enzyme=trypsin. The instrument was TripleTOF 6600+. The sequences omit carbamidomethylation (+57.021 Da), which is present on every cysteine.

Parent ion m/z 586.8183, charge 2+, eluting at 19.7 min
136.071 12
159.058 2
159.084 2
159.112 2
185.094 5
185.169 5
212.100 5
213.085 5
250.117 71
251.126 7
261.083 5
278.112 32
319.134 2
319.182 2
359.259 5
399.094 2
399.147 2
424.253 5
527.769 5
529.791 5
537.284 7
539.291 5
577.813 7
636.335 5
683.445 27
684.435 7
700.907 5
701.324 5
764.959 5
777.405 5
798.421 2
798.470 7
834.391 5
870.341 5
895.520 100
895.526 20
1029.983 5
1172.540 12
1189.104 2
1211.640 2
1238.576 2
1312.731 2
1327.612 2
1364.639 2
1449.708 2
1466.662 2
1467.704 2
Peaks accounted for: 359.26 (y(3) +VLK), 683.45 (y(6) +PNI), 798.47 (y(7) +D), 895.53 (y(8) +P), 529.79 (y(9)^2 +Y), 278.11 (b(2) +NY), 261.08 (b(2)-17), 250.12 (a(2)), 577.81 (precursor-18^2), 213.09 (internal PD), 424.25 (internal PNIV), 636.34 (internal PDPNIV)
Leading candidate: NYPDPNIVLK
Confidence: firm
Modifications: none
Formula: C54H85N13O16
Calculated mass: 1171.6237 Da
Error: -1.4 ppm
Share of listed intensity explained: 44%
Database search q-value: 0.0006
Precursor neutral mass: 1171.622 Da
Order not fixed by the main ion series: P5-I7, V8-K10